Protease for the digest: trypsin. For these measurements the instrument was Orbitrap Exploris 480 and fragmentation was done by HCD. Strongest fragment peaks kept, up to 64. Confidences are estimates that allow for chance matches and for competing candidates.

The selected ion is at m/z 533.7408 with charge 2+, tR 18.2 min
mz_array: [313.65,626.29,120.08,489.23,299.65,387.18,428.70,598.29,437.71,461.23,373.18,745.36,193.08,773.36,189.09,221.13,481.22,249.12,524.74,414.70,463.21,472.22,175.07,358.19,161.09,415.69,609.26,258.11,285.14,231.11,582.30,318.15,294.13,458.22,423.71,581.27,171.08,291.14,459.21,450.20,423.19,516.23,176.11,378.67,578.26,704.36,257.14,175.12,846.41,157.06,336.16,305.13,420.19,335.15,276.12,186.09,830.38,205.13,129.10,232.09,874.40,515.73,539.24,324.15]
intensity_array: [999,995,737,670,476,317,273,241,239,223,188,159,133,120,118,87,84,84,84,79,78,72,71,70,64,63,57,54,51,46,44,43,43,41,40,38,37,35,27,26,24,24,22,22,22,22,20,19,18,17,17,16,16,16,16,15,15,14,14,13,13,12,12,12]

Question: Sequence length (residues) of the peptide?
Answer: Residue count: 9.

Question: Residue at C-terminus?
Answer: Residue: serine (S).

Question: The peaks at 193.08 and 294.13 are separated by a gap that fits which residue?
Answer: Spacing 101.05 -> threonine (T), residue mass 101.05.

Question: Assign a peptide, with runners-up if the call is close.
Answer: RSNMHFTSS
Conf.: 0.99

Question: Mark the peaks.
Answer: 193.08 y2+; 294.13 y3+; 578.26 y5+; 358.19 b3+; 489.23 b4+; 626.29 b5+; 313.65 b5++; 773.36 b6+; 387.18 b6++; 874.40 b7+; 437.71 b7++; 481.22 b8++; 175.07 y2-H2O+; 276.12 y3-H2O+; 423.19 y4-H2O+; 609.26 b5-NH3+; 305.13 b5-NH3++; 378.67 b6-NH3++; 428.70 b7-H2O++; 472.22 b8-H2O++; 461.23 a4+; 598.29 a5+; 745.36 a6+; 846.41 a7+; 524.74 parent-H2O++; 161.09 internal TS-CO; 171.08 internal TS-H2O; 189.09 internal TS; 221.13 internal FT-CO; 231.11 internal FT-H2O; 249.12 internal FT; 257.14 internal HF-CO; 285.14 internal HF; 318.15 internal FTS-H2O; 336.16 internal FTS; 120.08 Imm-F

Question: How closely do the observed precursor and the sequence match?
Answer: Theory gives m/z 533.7404; the error is then +0.8 ppm.